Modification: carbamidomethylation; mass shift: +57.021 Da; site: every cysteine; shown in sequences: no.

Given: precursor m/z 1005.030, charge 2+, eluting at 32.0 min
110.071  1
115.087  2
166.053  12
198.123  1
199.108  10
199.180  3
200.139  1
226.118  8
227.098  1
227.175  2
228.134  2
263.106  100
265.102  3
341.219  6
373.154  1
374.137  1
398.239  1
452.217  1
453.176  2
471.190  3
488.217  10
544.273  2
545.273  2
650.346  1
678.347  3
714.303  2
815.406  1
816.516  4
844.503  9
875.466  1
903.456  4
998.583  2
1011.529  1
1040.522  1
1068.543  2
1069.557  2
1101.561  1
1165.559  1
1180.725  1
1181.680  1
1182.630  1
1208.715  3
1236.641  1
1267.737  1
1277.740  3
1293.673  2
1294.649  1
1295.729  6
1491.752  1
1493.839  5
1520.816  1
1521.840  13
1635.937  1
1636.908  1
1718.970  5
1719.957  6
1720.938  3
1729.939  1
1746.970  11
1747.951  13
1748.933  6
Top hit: IINLGPVHPGPLSPEPQPM(ox)
Certainty: 99%
PTMs: oxidation on M19
Monoisotopic mass: 2008.0452 Da
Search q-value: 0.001
Source protein: Type 1 phosphatidylinositol 4,5-bisphosphate 4-phosphatase (PIP4P1, Q86T03)
Position in protein: 150-168
Observed mass: 2008.045 Da
Specificity: one end was not made by the enzyme
Fragment ions:
m/z 166.05: y1
m/z 263.11: y2
m/z 488.22: y4
m/z 1165.56: y11
m/z 227.18: b2
m/z 341.22: b3
m/z 844.50: b8
m/z 998.58: b10
m/z 1208.72: b12
m/z 1521.84: b15
m/z 199.11: y2-CH4SO
m/z 373.15: y3-H2O
m/z 374.14: y3-NH3
m/z 471.19: y4-NH3
m/z 1101.56: y11-CH4SO
m/z 1491.75: y15-CH4SO
m/z 1277.74: b13-H2O
m/z 1729.94: b17-NH3
m/z 199.18: a2
m/z 1180.73: a12
m/z 1493.84: a15
m/z 198.12: PQ-CO internal
m/z 200.14: IN-CO internal
m/z 226.12: PQ internal
m/z 228.13: IN internal
m/z 398.24: INLG internal
m/z 452.22: PEPQ internal
m/z 110.07: imm. H

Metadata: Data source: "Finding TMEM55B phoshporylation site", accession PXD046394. Taxon: Homo sapiens. The sample: strain: U2OS; material: cells; genotype: TMEM55B wild type-GFP expression (adenovirus); extract: GFP pull-down, gel band, chymotrypsin digest. How were the spectra acquired? On Orbitrap Fusion Lumos, using HCD.